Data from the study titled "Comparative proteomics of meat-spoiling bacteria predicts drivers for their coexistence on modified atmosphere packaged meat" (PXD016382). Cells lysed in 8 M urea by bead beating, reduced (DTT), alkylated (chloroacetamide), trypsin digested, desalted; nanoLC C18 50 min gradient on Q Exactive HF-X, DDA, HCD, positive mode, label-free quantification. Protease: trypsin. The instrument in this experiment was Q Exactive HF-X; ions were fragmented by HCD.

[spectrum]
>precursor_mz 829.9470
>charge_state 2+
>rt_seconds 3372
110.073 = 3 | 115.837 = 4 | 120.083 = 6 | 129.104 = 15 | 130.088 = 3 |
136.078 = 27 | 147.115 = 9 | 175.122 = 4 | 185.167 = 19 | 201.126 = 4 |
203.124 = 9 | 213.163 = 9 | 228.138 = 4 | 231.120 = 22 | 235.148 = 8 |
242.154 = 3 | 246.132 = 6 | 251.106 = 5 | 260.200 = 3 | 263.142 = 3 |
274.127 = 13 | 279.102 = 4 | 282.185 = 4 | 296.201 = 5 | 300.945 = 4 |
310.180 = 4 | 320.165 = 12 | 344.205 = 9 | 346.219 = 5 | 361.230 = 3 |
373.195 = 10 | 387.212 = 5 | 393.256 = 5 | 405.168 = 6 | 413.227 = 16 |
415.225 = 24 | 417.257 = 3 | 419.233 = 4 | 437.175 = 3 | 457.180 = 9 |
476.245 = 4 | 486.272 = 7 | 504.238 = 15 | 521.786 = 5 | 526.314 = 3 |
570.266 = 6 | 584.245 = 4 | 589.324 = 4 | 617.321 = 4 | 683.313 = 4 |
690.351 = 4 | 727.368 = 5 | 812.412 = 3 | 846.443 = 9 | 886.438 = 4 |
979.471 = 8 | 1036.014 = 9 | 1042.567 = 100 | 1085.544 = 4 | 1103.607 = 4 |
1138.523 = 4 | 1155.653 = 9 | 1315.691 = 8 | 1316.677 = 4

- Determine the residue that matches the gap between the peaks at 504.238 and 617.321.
  Taking the difference yields 113.083, in agreement with leucine or isoleucine (L/I), residue mass 113.084.

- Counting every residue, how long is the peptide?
  It contains 15 residues.

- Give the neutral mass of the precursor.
  From (m/z − 1.00728) × 2 we get 1657.879 Da.

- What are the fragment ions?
  y1 175.122
y6 690.351
y8 846.443
y10 1042.567
y10++ 521.786
y11 1155.653
y12 1315.691
b2 231.120
b3 344.205
b4 504.238
b5 617.321
a2 203.124
a4 476.245
internal-IC(+57.02)I 387.212
internal-MIC(+57.02) 405.168

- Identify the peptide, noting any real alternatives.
  1. VMIC(+57.02)IPVGVTGVEER (prob. 99%)

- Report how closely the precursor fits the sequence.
  A theoretical m/z of 829.9339 puts the error at +15.8 ppm.